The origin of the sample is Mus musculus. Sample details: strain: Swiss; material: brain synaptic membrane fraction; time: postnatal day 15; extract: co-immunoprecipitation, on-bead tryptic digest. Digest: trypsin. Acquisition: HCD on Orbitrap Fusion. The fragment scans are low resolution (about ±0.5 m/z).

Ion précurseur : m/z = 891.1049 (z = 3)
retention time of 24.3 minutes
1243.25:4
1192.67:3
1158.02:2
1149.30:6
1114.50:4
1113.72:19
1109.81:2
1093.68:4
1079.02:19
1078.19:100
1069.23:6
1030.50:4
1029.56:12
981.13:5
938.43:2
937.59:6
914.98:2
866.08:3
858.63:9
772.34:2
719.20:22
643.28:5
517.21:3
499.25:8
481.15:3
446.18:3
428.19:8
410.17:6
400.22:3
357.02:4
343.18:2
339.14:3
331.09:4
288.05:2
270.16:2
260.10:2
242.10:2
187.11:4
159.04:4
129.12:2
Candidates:
#1 SVTSAAPPSPATTHQHSLEEPSNGIR [90%]
Chemical formula: C112H179N35O41 | Calculated mass: 2670.2998 Da | Precursor error: -2.6 ppm | Matched intensity: 71% | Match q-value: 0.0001 | Source protein: A-kinase anchor protein 5 (Akap5, D3YVF0) | Precursor neutral mass: 2670.293 Da | Residues whose order the peaks leave open: S1-V2, T3-S4, P10-E19, P21-R26
Fragment matches: 643.28 -> y6, 772.34 -> y7, 937.59 -> y17++, 981.13 -> y18++, 1029.56 -> y19++, 1078.19 -> y20++, 719.20 -> y20+++, 1113.72 -> y21++, 1149.30 -> y22++, 1243.25 -> y24++, 187.11 -> b2, 446.18 -> b5, 517.21 -> b6, 357.02 -> b4-H2O, 428.19 -> b5-H2O, 499.25 -> b6-H2O, 159.04 -> a2, 260.10 -> a3